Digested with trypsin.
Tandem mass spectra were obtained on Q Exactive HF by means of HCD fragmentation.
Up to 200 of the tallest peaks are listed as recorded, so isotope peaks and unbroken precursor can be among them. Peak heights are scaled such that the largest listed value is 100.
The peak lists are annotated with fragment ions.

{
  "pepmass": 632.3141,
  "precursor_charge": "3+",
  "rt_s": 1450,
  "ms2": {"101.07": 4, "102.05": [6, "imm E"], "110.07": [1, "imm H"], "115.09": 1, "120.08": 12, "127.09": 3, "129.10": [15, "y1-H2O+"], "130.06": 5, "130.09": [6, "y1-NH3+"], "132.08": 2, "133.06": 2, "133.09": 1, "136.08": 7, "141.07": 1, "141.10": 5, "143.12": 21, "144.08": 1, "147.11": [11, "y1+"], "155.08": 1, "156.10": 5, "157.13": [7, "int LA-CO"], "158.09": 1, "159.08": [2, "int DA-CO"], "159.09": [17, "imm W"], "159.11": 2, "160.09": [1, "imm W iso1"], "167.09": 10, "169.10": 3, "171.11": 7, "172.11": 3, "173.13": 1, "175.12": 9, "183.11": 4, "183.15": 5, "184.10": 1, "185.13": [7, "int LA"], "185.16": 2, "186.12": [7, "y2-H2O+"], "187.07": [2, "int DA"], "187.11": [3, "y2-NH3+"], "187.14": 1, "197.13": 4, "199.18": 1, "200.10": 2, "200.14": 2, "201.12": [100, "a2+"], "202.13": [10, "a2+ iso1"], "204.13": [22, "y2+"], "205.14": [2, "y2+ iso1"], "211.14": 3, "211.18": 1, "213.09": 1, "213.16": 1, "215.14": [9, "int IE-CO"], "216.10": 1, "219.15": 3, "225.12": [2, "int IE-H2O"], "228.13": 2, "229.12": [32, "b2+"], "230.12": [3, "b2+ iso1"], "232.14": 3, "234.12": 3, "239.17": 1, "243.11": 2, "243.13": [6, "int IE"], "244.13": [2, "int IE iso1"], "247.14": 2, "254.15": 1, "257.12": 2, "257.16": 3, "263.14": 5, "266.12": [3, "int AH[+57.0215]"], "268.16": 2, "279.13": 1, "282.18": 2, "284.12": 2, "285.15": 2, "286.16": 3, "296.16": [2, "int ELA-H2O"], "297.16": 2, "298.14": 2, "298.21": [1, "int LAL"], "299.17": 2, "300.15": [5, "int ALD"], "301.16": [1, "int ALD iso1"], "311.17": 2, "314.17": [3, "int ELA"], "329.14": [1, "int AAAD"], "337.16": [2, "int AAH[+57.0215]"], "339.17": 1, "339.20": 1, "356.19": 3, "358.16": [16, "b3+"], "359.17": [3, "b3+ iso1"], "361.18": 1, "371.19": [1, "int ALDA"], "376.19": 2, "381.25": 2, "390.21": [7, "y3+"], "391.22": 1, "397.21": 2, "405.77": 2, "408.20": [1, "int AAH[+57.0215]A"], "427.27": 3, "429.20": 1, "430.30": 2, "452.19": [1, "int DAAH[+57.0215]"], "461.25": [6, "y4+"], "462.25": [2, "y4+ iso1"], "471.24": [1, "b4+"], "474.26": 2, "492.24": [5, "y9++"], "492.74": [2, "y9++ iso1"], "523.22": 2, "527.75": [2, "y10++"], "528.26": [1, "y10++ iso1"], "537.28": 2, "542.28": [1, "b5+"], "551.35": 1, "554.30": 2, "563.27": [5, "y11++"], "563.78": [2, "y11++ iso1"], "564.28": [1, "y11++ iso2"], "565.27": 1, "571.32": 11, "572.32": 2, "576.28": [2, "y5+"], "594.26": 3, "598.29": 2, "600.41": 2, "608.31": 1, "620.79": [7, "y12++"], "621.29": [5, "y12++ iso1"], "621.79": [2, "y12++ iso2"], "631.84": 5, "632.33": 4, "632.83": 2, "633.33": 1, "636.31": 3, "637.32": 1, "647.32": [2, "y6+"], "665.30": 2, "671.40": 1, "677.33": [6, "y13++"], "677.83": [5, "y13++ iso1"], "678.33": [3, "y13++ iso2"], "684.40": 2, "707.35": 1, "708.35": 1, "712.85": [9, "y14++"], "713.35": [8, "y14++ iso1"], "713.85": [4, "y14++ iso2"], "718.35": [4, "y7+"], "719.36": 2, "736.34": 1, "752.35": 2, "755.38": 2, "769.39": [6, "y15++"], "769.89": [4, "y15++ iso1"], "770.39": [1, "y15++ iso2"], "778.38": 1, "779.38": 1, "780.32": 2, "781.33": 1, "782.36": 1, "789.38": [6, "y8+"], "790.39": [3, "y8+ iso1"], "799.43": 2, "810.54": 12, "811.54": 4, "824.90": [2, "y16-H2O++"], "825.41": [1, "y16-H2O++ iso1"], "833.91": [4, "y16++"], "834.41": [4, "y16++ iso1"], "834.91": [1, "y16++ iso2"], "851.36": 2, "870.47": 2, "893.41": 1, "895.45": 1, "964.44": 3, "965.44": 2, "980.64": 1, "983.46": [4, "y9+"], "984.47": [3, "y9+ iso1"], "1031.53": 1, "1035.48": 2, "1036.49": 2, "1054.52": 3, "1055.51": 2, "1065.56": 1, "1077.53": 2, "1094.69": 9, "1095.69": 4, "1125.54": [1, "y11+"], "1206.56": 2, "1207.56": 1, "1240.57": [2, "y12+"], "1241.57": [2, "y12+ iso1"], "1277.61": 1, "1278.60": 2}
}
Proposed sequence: DIELALDAAH[+57.0215]AAADAWGK 90%
Modifications: carbamidomethylation on H10
Chemical formula: C83H127N23O28
Calculated mass: 1893.9221 Da
Precursor mass error: -0.9 ppm
Matched intensity: 57%
Bonds covered: 16 of 17
Observed mass: 1893.920 Da
Residues the ladder does not order: D1-I2